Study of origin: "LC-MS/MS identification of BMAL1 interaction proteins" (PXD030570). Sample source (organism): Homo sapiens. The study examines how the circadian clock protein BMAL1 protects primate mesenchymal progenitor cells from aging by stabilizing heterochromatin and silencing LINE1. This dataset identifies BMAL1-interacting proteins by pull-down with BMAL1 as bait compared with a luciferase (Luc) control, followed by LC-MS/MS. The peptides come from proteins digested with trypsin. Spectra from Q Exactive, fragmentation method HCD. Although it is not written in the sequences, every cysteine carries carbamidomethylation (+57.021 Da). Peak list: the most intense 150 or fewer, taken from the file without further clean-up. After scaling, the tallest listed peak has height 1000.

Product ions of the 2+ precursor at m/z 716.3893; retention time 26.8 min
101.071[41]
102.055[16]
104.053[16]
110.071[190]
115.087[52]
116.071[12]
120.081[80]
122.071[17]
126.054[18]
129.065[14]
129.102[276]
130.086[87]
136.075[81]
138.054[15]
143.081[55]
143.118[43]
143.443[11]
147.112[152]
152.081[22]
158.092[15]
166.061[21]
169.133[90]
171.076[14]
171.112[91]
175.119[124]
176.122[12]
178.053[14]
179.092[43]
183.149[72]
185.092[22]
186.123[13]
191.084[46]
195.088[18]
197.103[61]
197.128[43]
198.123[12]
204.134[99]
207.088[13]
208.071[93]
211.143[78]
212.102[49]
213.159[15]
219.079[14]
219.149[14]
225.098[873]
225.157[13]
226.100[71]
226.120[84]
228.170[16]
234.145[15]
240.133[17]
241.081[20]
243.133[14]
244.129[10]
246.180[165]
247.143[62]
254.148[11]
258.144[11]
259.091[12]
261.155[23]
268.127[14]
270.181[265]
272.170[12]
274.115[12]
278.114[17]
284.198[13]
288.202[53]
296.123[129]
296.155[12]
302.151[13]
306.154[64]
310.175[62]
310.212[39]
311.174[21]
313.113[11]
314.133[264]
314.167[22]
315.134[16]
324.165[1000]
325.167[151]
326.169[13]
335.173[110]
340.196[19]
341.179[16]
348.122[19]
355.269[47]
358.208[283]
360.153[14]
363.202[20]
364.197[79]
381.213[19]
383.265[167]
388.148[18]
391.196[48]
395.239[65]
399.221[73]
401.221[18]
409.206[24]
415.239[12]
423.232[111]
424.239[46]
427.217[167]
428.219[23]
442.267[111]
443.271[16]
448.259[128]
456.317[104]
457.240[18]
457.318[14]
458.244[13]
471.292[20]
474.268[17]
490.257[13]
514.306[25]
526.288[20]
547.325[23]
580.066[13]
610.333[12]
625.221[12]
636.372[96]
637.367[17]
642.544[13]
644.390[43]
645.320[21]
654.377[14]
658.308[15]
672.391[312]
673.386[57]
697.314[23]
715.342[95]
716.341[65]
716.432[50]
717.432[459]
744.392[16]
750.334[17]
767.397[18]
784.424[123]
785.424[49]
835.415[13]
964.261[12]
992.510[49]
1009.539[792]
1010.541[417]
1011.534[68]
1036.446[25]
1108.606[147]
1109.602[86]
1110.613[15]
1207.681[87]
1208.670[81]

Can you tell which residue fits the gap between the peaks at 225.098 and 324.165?
The step is 99.067; valine (V) has residue mass 99.068 and matches it.

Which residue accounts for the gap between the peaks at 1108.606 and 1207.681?
Difference 99.075, in line with valine (V) (residue mass 99.068).

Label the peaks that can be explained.
y1 = 175.119, y2 = 288.202, y4 = 474.268, y7 = 784.424, y9 = 1009.539, y10 = 1108.606, y11 = 1207.681, b2 = 225.098, b3 = 324.165, b4 = 423.232, y1-NH3 = 158.092, y4-NH3 = 457.240, y7-NH3 = 767.397, y9-NH3 = 992.510, b2-H2O = 207.088, b3-H2O = 306.154, b7-H2O²⁺ = 364.197, a2 = 197.103, a4 = 395.239, internal VP-CO = 169.133, internal VP = 197.128, internal PQ-CO = 198.123, internal PQ = 226.120, internal EI = 243.133, imm Q = 101.071, imm E = 102.055, imm H = 110.071, y1 iso1 = 176.122, b2 iso1 = 226.100, b3 iso1 = 325.167, b3 iso2 = 326.169, b4 iso1 = 424.239, y7 iso1 = 785.424, y9 iso1 = 1010.541, y10 iso1 = 1109.602, y10 iso2 = 1110.613

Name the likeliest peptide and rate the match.
SHVVPQPVNGEIR (near certain)

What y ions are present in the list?
y1, y2, y4, y7, y9, y10 and y11.

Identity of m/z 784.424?
The signal at m/z 784.424 is annotated y7: the last 7 residues (PVNGEIR), charge 1+.